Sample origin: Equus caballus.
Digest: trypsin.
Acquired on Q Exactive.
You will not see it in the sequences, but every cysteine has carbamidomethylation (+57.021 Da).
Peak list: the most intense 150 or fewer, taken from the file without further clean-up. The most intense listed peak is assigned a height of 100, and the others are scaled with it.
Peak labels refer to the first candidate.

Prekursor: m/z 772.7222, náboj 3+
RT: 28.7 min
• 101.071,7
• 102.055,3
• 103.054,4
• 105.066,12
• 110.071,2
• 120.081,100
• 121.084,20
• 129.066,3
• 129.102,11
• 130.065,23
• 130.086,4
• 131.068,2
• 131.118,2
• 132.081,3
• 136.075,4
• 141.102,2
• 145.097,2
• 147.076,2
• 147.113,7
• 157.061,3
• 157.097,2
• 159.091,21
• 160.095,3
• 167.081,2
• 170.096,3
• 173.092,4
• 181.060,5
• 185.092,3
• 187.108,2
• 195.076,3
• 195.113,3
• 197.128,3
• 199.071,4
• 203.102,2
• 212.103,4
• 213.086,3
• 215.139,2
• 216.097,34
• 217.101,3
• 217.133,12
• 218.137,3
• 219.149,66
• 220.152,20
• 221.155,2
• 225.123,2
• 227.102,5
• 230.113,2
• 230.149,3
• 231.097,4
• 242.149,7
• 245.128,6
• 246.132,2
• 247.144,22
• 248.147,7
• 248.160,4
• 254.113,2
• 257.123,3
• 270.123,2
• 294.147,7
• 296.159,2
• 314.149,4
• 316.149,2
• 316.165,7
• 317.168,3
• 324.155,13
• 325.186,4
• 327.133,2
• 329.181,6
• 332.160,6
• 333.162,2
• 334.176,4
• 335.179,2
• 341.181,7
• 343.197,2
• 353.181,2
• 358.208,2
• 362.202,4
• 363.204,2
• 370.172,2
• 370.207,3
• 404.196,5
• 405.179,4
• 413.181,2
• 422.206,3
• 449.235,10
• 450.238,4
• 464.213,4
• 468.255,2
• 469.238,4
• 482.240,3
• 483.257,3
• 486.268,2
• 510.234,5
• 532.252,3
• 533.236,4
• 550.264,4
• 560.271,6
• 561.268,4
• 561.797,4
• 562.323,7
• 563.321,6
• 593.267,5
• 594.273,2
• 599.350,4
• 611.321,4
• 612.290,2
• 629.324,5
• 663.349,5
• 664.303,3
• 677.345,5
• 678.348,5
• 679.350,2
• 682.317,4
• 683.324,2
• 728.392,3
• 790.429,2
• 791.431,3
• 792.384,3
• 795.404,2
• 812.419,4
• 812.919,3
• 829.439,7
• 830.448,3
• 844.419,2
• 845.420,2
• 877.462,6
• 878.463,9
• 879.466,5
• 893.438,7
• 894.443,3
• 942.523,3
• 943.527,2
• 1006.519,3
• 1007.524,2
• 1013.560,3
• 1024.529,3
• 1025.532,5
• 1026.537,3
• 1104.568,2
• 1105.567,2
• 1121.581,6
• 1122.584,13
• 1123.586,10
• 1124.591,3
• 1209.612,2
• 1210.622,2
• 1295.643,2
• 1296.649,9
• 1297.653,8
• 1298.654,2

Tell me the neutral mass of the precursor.
M = (m/z − 1.00728) × 3 = 2315.145 Da.

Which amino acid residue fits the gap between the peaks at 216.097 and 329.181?
It works out to 113.084, which fits leucine or isoleucine (L/I) (residue mass 113.084).

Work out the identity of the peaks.
| m/z | ion |
|---|---|
| 147.113 | y1 +K |
| 294.147 | y2 +M[+15.9949] |
| 422.206 | y3 +Q |
| 550.264 | y4 +Q |
| 663.349 | y5 +I |
| 792.384 | y6 +E |
| 893.438 | y7 +T |
| 1006.519 | y8 +L |
| 844.419 | y14++ |
| 216.097 | b2 +SQ |
| 329.181 | b3 +L |
| 629.324 | b6 +QTA |
| 129.102 | y1-H2O |
| 130.086 | y1-NH3 |
| 230.149 | y2-CH4SO |
| 358.208 | y3-CH4SO |
| 404.196 | y3-H2O |
| 405.179 | y3-NH3 |
| 486.268 | y4-CH4SO |
| 532.252 | y4-H2O |
| 533.236 | y4-NH3 |
| 599.350 | y5-CH4SO |
| 728.392 | y6-CH4SO |
| 829.439 | y7-CH4SO |
| 942.523 | y8-CH4SO |
| 1013.560 | y9-CH4SO |
| 812.419 | y14-CH4SO++ |
| 199.071 | b2-NH3 |
| 101.071 | imm(Q) |
| 102.055 | imm(E) |
| 159.091 | imm(W) |
| 160.095 | imm(W) M+1 |
| 217.101 | b2 M+1 |
| 812.919 | y14-CH4SO++ M+1 |
| 830.448 | y7-CH4SO M+1 |
| 894.443 | y7 M+1 |
| 943.527 | y8-CH4SO M+1 |
| 1007.524 | y8 M+1 |

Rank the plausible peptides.
SQLQTAPPEWTALTEIQQM[+15.9949]K (99%)
Another precursor seems to contribute: FVSSPFSLDLSNTK (2+, m/z 771.40): b2 247.144, y2 248.160, b3 334.176, y3 362.202, y4 449.235, y6 677.345, y7 790.429, y8 877.462, y9 1024.529, y10 1121.581, y12 1295.643